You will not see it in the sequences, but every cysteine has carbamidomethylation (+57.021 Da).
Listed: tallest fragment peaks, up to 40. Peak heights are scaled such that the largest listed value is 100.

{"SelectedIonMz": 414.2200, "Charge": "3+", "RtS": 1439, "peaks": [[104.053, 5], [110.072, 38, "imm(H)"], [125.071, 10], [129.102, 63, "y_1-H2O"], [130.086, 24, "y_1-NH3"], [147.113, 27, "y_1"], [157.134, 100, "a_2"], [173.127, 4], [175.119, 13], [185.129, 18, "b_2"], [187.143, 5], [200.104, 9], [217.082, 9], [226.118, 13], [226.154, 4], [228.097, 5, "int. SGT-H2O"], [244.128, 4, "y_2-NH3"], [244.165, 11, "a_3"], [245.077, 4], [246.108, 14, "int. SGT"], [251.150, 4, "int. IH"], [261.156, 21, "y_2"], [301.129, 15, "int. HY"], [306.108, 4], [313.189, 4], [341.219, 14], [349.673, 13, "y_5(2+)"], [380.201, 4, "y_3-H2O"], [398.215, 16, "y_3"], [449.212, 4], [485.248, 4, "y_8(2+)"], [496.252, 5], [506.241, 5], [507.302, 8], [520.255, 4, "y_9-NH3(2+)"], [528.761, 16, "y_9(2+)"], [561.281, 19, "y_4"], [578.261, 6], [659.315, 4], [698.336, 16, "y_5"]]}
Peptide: ALSGTIHYHNK
Confidence: 99%
Next best: none in contention
Mods: none; Theoretical neutral mass: 1239.6360 Da; Mass error: +1.7 ppm; Matched intensity: 77%; Bonds covered: 7 of 10; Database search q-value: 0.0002; Stretches of unproven order: A1-L2, G4-I6

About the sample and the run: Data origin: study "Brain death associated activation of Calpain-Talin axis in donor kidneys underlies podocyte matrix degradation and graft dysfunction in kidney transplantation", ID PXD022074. This one is from Homo sapiens. Experimental condition: run type: fraction series; material: kidney cortex biopsy, pooled; fraction: gel slice 15. The digestion used trypsin. The instrument in this experiment was Q Exactive HF.